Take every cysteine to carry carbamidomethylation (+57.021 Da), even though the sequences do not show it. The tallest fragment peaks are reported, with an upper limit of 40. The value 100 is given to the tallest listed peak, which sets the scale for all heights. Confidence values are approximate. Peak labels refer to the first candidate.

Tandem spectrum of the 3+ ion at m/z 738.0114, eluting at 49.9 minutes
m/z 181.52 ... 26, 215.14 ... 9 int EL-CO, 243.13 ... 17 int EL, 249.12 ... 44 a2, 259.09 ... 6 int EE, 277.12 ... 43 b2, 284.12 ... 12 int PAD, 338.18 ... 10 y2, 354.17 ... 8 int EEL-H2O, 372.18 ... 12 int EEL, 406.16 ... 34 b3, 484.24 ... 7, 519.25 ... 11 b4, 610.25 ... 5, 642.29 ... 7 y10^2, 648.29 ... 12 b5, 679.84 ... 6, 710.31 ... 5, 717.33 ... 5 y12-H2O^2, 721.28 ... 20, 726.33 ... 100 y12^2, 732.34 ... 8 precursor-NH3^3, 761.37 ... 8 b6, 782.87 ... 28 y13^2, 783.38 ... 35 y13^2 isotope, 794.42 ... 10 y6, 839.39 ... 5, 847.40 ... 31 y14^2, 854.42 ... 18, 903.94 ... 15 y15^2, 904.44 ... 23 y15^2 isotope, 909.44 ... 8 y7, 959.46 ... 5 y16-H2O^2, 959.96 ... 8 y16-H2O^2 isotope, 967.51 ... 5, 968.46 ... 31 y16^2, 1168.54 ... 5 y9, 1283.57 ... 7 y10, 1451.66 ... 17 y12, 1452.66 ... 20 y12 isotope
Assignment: FEELEIPADMQDKAQEYR, confident
Mods: none; Chemical formula: C96H146N24O34S; Precursor error: -1.4 ppm; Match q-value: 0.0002; Source protein: Elongation factor G, chloroplastic (CHLRE_02g076250v5, A0A2K3E076); Residues: 273-290; Residues whose order the peaks leave open: F1-E2, P7-A8, M10-Q11, K13-E16, Y17-R18

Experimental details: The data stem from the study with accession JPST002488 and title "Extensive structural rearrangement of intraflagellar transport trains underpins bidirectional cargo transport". The sample derives from Chlamydomonas reinhardtii. Sample details: strain: CC-4422 (dhc1b-3, mt+); genotype: dhc1b-3 temperature-sensitive dynein-2 heavy chain mutant; material: cilia; treatment: 34 °C for 10 hours, in situ DSSO cross-linking; medium: Tris-acetate-phosphate (TAP); extract: DSSO cross-linked peptides, size exclusion chromatography fraction; fraction: SEC C4. Protein cleavage by trypsin. Spectrometer: Orbitrap Eclipse.